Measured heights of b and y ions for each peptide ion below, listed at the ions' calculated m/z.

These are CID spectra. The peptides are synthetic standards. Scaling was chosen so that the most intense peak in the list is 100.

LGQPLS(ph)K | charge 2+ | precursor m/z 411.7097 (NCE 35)
147.113=6 [y(1)];
171.113=23 [b(2)];
299.171=60 [b(3)];
314.111=21 [y(2)];
326.657=16 [y(5)++];
355.168=27 [y(6)++];
396.224=6 [b(4)];
427.195=11 [y(3)];
509.308=14 [b(5)];
524.248=100 [y(4)];
652.307=7 [y(5)];
676.307=4 [b(6)];
709.328=14 [y(6)]

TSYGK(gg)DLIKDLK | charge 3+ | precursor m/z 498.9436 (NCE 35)
147.113=1 [y(1)];
189.087=9 [b(2)];
260.197=50 [y(2)];
365.247=3 [y(6)++];
422.761=1 [y(7)++];
543.830=2 [y(8)++];
560.803=3 [b(9)++];
572.340=20 [y(9)++];
616.403=1 [y(5)];
618.317=86 [b(10)++];
651.310=1 [b(5)];
653.872=100 [y(10)++];
674.859=2 [b(11)++];
697.388=19 [y(11)++];
766.337=1 [b(6)];
992.505=2 [b(8)]

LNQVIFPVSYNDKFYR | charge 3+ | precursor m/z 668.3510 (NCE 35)
228.134=5 [b(2)];
243.129=1 [y(3)++];
307.176=1 [y(4)++];
356.193=8 [b(3)];
421.711=11 [y(6)++];
455.261=11 [b(4)];
503.243=1 [y(7)++];
546.759=2 [y(8)++];
568.345=6 [b(5)];
596.293=2 [y(9)++];
613.346=2 [y(4)];
644.820=19 [y(10)++];
715.414=2 [b(6)];
718.354=46 [y(11)++];
759.901=1 [b(13)++];
774.896=100 [y(12)++];
824.430=51 [y(13)++];
842.416=29 [y(6)];
888.459=51 [y(14)++];
945.481=5 [y(15)++];
1161.630=5 [b(10)]

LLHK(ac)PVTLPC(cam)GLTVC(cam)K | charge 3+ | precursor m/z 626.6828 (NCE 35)
307.143=2 [y(2)];
365.734=2 [b(6)++];
406.212=2 [y(3)];
416.258=9 [b(7)++];
467.728=100 [y(8)++];
472.800=34 [b(8)++];
507.260=5 [y(4)];
521.326=2 [b(9)++];
524.270=9 [y(9)++];
534.340=3 [b(4)];
574.794=2 [y(10)++];
601.342=6 [b(10)++];
620.344=5 [y(5)];
672.854=3 [y(12)++];
677.365=6 [y(6)];
686.394=5 [b(12)++];
730.461=4 [b(6)];
736.918=3 [b(13)++];
786.453=2 [b(14)++];
826.437=1 [y(14)++];
831.509=9 [b(7)];
837.396=4 [y(7)];
866.468=8 [b(15)++];
934.448=51 [y(8)];
944.593=40 [b(8)];
1047.533=3 [y(9)]

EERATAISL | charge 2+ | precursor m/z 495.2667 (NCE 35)
219.134=87 [y(2)];
332.218=8 [y(3)];
386.203=7 [b(7)++];
403.255=4 [y(4)];
415.194=6 [b(3)];
429.719=56 [b(8)++];
430.745=3 [y(8)++];
486.231=59 [b(4)];
575.340=2 [y(6)];
587.278=4 [b(5)];
658.315=12 [b(6)];
731.441=2 [y(7)];
771.400=100 [b(7)];
858.432=16 [b(8)]

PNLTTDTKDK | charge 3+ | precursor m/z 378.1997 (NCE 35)
147.113=7 [y(1)];
195.621=2 [y(3)++];
212.103=13 [b(2)];
246.145=100 [y(4)++];
262.140=6 [y(2)];
303.658=5 [y(5)++];
325.187=7 [b(3)];
354.182=9 [y(6)++];
390.235=5 [y(3)];
404.706=10 [y(7)++];
426.235=7 [b(4)];
436.230=3 [b(8)++];
461.248=26 [y(8)++];
491.282=9 [y(4)];
493.743=23 [b(9)++];
518.269=27 [y(9)++];
527.282=3 [b(5)];
606.309=7 [y(5)];
642.309=31 [b(6)];
707.357=5 [y(6)];
808.405=4 [y(7)]

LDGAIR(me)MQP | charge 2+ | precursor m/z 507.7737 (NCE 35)
229.118=9 [b(2)];
244.129=10 [y(2)];
286.140=3 [b(3)];
320.692=1 [b(6)++];
329.689=4 [y(5)++];
357.177=9 [b(4)];
365.207=1 [y(6)++];
375.170=3 [y(3)];
386.213=4 [b(7)++];
393.718=6 [y(7)++];
450.242=100 [b(8)++];
451.232=6 [y(8)++];
470.261=36 [b(5)];
545.286=18 [y(4)];
640.378=6 [b(6)];
658.370=18 [y(5)];
729.408=4 [y(6)];
771.418=15 [b(7)];
786.429=25 [y(7)];
899.477=77 [b(8)];
901.456=3 [y(8)]